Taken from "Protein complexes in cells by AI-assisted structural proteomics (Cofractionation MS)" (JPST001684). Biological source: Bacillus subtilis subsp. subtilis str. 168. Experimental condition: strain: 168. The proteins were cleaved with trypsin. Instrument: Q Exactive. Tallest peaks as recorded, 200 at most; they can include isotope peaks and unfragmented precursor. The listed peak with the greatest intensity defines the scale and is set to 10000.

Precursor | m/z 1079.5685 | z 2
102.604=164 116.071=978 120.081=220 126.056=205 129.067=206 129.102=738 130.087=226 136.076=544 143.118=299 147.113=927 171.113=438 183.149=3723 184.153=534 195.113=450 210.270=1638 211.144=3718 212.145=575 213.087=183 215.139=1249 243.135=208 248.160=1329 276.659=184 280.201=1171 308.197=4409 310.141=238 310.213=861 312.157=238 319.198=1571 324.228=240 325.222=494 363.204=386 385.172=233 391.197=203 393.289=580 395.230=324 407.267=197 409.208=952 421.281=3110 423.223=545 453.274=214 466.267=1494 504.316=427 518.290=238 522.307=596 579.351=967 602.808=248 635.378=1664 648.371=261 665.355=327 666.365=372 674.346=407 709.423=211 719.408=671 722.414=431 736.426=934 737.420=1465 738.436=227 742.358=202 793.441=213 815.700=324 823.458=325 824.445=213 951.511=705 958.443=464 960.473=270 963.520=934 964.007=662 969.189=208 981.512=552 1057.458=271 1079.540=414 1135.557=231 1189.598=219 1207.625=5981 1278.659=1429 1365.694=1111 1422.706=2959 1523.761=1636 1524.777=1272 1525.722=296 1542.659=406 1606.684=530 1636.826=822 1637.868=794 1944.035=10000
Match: VDPPILTGSAPEGTTE(me)LFATK
Reliability: 90%
Theoretical neutral mass: 2157.1205 Da; Precursor mass error: +0.9 ppm; Share of listed intensity explained: 75%; Bonds covered: 15 of 20; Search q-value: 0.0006; Species: Bacillus subtilis
Peak assignments:
120.081 imm. F
129.102 y1-H2O
130.087 y1-NH3
147.113 y1
183.149 int(PI-CO)
184.153 int(PI-CO) iso1
195.113 int(PP)
211.144 int(PI)
212.145 int(PI) iso1
213.087 int(DP)
215.139 int(LT)
248.160 y2
308.197 int(PPI)
310.141 int(DPP)
312.157 b3
319.198 y3
324.228 int(PIL)
385.172 int(SAPE)
391.197 b4-H2O
409.208 b4
421.281 int(PPIL)
423.223 int(DPPI)
466.267 y4
579.351 y5
635.378 b6
674.346 y13-H2O++
722.414 y6
736.426 b7
793.441 b8
823.458 y7
951.511 b10
963.520 y9-H2O
964.007 y19-NH3++
1189.598 y11-H2O
1207.625 y11
1278.659 y12
1365.694 y13
1422.706 y14
1523.761 y15
1524.777 y15 iso1
1944.035 y19